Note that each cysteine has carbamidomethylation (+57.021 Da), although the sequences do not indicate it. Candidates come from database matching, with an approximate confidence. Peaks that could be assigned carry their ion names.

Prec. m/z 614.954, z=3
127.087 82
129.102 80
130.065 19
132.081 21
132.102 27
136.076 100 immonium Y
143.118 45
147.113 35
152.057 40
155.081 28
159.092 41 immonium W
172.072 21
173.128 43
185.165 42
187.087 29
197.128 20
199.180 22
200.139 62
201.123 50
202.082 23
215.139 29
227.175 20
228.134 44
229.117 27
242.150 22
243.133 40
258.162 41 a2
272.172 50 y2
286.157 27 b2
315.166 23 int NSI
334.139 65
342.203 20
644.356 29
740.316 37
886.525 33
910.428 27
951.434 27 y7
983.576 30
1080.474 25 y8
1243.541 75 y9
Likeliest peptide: VWNSIYEEN[+0.9840]CFKPR 0.75
Measured neutral mass: 1841.840 Da

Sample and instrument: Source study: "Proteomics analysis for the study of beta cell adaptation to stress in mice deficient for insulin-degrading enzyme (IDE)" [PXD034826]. The biological material was derived from Mus musculus. Sample details: strain: NOD; material: pancreatic islets. enzyme=trypsin. Source instrument: timsTOF. Fragment peaks have been charge-reduced to 1+ wherever their charge could be determined.